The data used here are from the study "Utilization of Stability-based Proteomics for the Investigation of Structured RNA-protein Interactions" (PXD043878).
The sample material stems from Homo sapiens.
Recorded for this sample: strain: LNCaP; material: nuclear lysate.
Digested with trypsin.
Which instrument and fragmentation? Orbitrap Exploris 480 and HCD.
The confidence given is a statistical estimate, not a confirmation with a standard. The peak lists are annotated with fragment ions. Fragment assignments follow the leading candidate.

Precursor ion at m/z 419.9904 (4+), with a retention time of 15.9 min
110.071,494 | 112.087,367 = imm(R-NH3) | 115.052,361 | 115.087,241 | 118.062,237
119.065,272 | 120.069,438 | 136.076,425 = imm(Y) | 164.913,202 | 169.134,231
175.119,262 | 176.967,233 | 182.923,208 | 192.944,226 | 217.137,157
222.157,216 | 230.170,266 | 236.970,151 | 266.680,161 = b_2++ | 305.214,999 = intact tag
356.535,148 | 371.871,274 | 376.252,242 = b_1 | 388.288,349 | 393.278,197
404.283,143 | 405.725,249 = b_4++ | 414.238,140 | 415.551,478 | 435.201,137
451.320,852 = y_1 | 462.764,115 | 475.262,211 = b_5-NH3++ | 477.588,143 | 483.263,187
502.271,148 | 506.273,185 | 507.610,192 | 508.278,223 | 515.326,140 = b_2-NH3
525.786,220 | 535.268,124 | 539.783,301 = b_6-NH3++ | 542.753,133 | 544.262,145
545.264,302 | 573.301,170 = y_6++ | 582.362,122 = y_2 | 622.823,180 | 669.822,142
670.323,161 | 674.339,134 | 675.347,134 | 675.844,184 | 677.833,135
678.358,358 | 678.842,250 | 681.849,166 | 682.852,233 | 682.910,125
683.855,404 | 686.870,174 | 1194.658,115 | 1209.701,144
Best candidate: (+304.21)-ARYDREMK(+304.21), 0.99
Formula: C60[13C]14H123N17[15N]4O20S
Calculated monoisotopic mass: 1675.9325 Da
Precursor error: -0.0 ppm
Matched intensity: 27%
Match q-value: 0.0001
Protein match: High mobility group protein B2 (HMGB2, P26583)
Position in protein: 69-76
Protein's organism: Homo sapiens
Observed mass: 1675.932 Da
Stretches of unproven order: Y3-D4, R5-E6